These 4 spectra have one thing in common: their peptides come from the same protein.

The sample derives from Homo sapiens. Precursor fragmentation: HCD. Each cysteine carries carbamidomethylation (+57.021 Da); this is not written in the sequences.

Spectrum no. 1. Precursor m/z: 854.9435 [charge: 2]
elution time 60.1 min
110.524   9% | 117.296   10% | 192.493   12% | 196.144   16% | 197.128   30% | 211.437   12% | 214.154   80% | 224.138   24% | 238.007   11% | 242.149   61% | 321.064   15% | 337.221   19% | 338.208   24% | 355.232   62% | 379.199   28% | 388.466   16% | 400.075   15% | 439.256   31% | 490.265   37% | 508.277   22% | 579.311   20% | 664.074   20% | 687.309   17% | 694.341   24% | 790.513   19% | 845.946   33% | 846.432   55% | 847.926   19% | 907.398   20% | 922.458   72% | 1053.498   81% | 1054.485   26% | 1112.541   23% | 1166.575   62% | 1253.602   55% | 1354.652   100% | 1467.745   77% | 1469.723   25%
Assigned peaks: y3 (379.199), y5 (579.311), y6 (694.341), y8 (922.458), y9 (1053.498), y10 (1166.575), y11 (1253.602), y12 (1354.652), y13 (1467.745), b2 (242.149), b3 (355.232), b2-18 (224.138), b3-18 (337.221), b3-17 (338.208), b4-17 (439.256), a2 (214.154), precursor-18^2 (845.946), precursor-17^2 (846.432)
Sequence: QLLTSLMDIDSLMTK [0.99]

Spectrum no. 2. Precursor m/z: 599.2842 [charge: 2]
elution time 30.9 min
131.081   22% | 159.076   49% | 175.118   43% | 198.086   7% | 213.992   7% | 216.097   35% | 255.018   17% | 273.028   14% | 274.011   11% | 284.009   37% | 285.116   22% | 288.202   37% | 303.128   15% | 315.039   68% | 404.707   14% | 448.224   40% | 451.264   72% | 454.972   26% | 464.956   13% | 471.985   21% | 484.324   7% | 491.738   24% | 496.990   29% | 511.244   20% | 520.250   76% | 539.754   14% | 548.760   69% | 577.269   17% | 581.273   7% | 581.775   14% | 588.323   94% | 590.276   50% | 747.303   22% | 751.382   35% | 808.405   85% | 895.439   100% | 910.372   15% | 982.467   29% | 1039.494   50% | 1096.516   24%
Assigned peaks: y1 (175.118), y2 (288.202), y3 (451.264), y4 (588.323), y5 (751.382), y6 (808.405), y6^2 (404.707), y7 (895.439), y7^2 (448.224), y8 (982.467), y8^2 (491.738), y9 (1039.494), y9^2 (520.250), y10 (1096.516), y10^2 (548.760), b2 (159.076), b3 (216.097), b4 (303.128), b8 (747.303), b9 (910.372), y9-18^2 (511.244), y10-18^2 (539.754), b3-18 (198.086), b4-18 (285.116), a2 (131.081), precursor-18^2 (590.276)
Sequence: TGGSSGYHYLR [0.99]

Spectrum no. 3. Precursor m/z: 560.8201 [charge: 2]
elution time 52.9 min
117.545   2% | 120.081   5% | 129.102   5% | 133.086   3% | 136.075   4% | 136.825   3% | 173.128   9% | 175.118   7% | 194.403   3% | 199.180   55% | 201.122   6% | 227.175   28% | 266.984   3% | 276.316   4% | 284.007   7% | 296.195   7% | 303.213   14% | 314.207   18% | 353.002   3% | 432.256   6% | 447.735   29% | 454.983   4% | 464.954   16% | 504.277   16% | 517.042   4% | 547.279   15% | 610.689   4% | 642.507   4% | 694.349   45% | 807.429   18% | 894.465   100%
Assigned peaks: y1 (175.118), y2 (303.213), y3 (432.256), y4 (547.279), y5 (694.349), y6 (807.429), y7 (894.465), y7^2 (447.735), y8^2 (504.277), b2 (227.175), b3 (314.207), b3-18 (296.195), a2 (199.180), int LS-28 (173.128), int LS (201.122), F immonium (120.081)
Sequence: LLSLFDEKR [0.99]

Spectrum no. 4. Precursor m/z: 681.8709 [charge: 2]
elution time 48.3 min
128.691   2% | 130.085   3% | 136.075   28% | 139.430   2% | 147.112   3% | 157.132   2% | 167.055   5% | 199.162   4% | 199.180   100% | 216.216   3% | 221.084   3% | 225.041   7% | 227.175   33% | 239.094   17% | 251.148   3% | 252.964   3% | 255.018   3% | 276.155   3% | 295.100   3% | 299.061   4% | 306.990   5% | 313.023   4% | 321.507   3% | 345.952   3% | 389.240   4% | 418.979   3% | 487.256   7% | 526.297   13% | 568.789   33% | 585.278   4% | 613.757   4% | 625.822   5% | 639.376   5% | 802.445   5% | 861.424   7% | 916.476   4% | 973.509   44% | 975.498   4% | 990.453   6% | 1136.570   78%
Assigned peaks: y1 (147.112), y2 (276.155), y3 (389.240), y4 (526.297), y5 (639.376), y6 (802.445), y7 (916.476), y8 (973.509), y8^2 (487.256), y9 (1136.570), y9^2 (568.789), b2 (227.175), y1-17 (130.085), a2 (199.180), int LH (251.148), Y immonium (136.075)
Sequence: LIYGNYLHLEK [0.99]

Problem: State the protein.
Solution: Tryptophan 2,3-dioxygenase (TDO2, P48775).

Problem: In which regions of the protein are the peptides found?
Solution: LIYGNYLHLEK (40-50), LLSLFDEKR (264-272), QLLTSLMDIDSLMTK (309-323), TGGSSGYHYLR (342-352).

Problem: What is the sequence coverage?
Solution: Sequence coverage is 11% (46 of 406 residues).